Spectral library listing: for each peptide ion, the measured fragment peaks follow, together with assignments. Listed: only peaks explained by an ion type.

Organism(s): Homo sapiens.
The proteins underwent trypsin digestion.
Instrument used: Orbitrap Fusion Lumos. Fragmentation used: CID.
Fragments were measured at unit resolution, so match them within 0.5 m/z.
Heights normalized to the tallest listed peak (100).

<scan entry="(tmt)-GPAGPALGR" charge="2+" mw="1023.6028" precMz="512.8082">
<mz>175.12 232.18 259.17 287.15 328.18 427.29 455.39 484.27 503.82 570.35 652.49 680.48 681.52 738.39 739.33 793.50 850.53</mz>
<abundance>16.5 5.6 16.0 34.7 15.6 7.9 23.3 15.2 38.9 16.4 6.3 100.0 6.4 91.7 4.9 70.2 69.5</abundance>
<assignment>"y1" "y2" "a1" "b1" "y3-17" "a3" "b3" "a4" "prec-18^2" "y6" "a6" "b6" "b6+i" "y8" "y8+i" "b7" "b8"</assignment>
</scan>
Estimated probability: 99%

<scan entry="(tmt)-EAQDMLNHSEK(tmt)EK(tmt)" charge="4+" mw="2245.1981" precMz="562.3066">
<mz>376.26 406.05 431.97 444.10 496.50 525.54 530.35 539.77 584.93 608.61 630.30 665.57 673.38 674.37 722.13 804.38 805.39 917.46 1031.55 1032.54</mz>
<abundance>12.7 20.3 10.9 12.8 20.7 100.0 10.6 39.3 8.1 36.5 6.9 42.7 57.6 18.4 13.2 21.9 9.1 8.7 10.3 6.5</abundance>
<assignment>"y1" "y6^3" "y3^2" "y7^3" "y4^2" "y9^3" "a3" "y5^2" "b8^2" "y6^2" "y12^3" "y7^2" "b4" "b4+i" "y8^2" "b5" "b5+i" "b6" "b7" "b7+i"</assignment>
</scan>
Estimated probability: 99%